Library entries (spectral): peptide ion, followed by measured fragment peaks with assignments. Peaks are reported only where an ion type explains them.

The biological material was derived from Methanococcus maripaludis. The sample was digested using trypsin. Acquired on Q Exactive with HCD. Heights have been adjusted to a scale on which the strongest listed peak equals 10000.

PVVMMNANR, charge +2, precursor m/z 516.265
<peaks>
mass=169.134, height=10000 <a2>
mass=197.129, height=8472 <b2>
mass=835.393, height=6436 <y7>
mass=736.324, height=4097 <y6>
mass=175.119, height=4053 <y1>
mass=72.082, height=3428 <imm V>
mass=605.283, height=2032 <y5>
mass=296.197, height=1609 <b3>
mass=934.463, height=1233 <y8>
mass=474.243, height=956 <y4>
mass=158.093, height=801 <y1-NH3>
mass=112.087, height=602 <imm R-NH3>
mass=157.109, height=565 <y1-H2O>
mass=457.216, height=358 <y4-NH3>
mass=818.366, height=313 <y7-NH3>
mass=231.117, height=277 <VM internal>
mass=360.199, height=263 <y3>
mass=104.054, height=262 <imm M>
mass=203.121, height=253 <VM-CO internal>
mass=719.297, height=237 <y6-NH3>
</peaks>
Posterior probability: 90%

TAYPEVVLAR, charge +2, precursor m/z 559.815
<peaks>
mass=136.076, height=10000 <imm Y>
mass=783.474, height=7656 <y7>
mass=86.097, height=6079 <imm L/I>
mass=392.241, height=4331 <y7++>
mass=175.119, height=3091 <y1>
mass=173.093, height=2646 <b2>
mass=557.378, height=2286 <y5>
mass=145.098, height=1919 <a2>
mass=686.421, height=1908 <y6>
mass=227.103, height=1471 <PE internal>
mass=946.537, height=1108 <y8>
mass=157.134, height=922 <LA-CO internal>
mass=326.172, height=869 <PEV internal>
mass=458.309, height=858 <y4>
mass=199.108, height=790 <PE-CO internal>
mass=185.129, height=721 <LA internal>
mass=359.241, height=718 <y3>
mass=473.773, height=529 <y8++>
mass=84.045, height=529 <imm E-H2O>
mass=233.129, height=490 <YP-CO internal>
mass=246.157, height=454 <y2>
mass=102.056, height=405 <imm E>
mass=261.124, height=404 <YP internal>
mass=158.093, height=396 <y1-NH3>
mass=201.124, height=369 <EV-CO internal>
mass=425.241, height=354 <PEVV internal>
mass=112.088, height=347 <imm R-NH3>
mass=336.156, height=282 <b3>
mass=157.109, height=243 <y1-H2O>
mass=229.119, height=235 <EV internal>
</peaks>
Posterior probability: 99%